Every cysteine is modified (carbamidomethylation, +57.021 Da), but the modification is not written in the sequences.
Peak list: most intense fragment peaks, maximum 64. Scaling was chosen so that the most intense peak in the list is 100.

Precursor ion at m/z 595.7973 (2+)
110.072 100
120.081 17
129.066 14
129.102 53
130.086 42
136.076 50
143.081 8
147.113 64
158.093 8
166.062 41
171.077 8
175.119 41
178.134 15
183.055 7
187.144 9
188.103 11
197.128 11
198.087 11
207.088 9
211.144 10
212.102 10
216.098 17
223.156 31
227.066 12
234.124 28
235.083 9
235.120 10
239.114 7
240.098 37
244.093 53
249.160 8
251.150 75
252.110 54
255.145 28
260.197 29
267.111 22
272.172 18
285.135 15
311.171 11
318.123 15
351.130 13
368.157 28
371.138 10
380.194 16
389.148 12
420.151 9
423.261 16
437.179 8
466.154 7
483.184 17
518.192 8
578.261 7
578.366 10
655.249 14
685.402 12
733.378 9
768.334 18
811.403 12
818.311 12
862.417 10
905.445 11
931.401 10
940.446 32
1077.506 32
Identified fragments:
110.072 → imm H
129.102 → y1-H2O
130.086 → y1-NH3
136.076 → imm Y
147.113 → y1
223.156 → a2
251.150 → b2
260.197 → y2
371.138 → internal ECV-H2O
380.194 → b3
389.148 → internal ECV
423.261 → y3
518.192 → internal ECVE
768.334 → b6
811.403 → y6
931.401 → b7
940.446 → y7
1077.506 → y8
Proposed peptide: LHECVEYLK (0.99)
Formula: C53H83N13O16S
Precursor mass error: -0.1 ppm
Explained intensity: 45%
Cleavages seen: 6 of 8
Neutral mass: 1189.580 Da
Order not shown by the fragments: C4-E6

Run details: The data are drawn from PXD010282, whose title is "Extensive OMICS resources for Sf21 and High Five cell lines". Organisms in this study: Spodoptera frugiperda and Trichoplusia ni. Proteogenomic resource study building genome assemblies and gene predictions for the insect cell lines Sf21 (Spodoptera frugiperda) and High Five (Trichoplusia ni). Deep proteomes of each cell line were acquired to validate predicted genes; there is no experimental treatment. Experimental condition: strain: Sf21; material: cells; extract: tryptic peptides, high pH reversed-phase prefractionated; method: MaxQuant Andromeda peak list, HCD FTMS. Digestion: trypsin. Fragment m/z values are singly charged equivalents where a charge could be assigned, and as recorded otherwise.